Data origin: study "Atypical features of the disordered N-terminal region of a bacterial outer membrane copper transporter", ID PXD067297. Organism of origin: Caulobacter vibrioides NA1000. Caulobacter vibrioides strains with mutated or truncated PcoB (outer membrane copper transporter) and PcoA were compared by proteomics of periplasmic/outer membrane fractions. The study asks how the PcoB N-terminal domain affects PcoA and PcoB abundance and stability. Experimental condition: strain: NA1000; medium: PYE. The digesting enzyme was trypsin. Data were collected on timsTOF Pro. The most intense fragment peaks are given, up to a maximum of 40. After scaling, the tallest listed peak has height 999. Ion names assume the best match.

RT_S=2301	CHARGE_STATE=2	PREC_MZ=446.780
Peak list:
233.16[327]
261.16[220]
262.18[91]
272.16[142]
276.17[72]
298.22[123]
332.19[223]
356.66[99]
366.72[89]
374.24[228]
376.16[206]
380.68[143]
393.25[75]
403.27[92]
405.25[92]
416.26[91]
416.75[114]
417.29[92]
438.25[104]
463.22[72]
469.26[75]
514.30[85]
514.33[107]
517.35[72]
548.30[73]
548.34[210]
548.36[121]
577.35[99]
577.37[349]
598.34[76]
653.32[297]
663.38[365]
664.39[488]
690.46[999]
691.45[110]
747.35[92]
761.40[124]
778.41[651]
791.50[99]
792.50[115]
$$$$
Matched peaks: 577.37 is y5 | 690.46 is y6 +L | 791.50 is y7 +T
Ranked matches:
1. TTLFLAVK [0.90]
Mods: none
Formula: C43H73N9O11
Monoisotopic mass: 891.5430 Da
Matched intensity: 20%
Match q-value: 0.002
From protein: TonB-dependent receptor (CCNA_00138, A0A0H3C625)
Location: 692-699
Taxon: Caulobacter vibrioides
Residues whose order the peaks leave open: F4-K8